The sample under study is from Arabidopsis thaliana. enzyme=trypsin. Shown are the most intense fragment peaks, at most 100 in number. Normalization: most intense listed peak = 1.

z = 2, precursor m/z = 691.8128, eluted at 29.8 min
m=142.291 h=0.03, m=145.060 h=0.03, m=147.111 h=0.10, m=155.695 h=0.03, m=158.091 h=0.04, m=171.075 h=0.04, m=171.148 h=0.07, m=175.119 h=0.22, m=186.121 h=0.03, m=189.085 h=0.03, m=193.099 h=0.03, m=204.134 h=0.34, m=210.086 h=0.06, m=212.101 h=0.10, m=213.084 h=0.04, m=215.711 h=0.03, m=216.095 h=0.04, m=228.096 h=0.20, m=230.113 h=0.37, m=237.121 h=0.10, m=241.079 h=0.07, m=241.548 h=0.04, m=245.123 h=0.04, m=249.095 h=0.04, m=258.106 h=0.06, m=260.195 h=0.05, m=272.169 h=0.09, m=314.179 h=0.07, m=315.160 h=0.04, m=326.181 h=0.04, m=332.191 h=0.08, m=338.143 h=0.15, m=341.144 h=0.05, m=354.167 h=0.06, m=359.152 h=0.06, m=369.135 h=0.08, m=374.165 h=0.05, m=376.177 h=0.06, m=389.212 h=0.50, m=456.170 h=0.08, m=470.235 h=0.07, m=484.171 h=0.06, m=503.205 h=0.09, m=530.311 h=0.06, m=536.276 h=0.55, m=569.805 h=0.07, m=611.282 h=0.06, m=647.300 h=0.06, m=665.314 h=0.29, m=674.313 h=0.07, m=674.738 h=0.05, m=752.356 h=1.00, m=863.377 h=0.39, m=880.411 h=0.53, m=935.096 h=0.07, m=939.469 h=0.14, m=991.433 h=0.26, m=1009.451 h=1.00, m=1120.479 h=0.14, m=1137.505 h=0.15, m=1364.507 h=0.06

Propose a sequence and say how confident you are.
GSTQEQSEFGQGK
Confidence in the match: 99%

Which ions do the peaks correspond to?
145.060 → b2
147.111 → y1
171.075 → int ST-H2O
186.121 → y2-H2O
189.085 → int ST
204.134 → y2
212.101 → int TQ-H2O
216.095 → int QS
228.096 → b3-H2O
230.113 → int TQ
258.106 → int QE
314.179 → y3-H2O
315.160 → y3-NH3
332.191 → y3
341.144 → int TQE-H2O
359.152 → int TQE
374.165 → b4
389.212 → y4
503.205 → b5
536.276 → y5
647.300 → y6-H2O
665.314 → y6
752.356 → y7
863.377 → y8-NH3
880.411 → y8
991.433 → y9-H2O
1009.451 → y9
1120.479 → y10-NH3
1137.505 → y10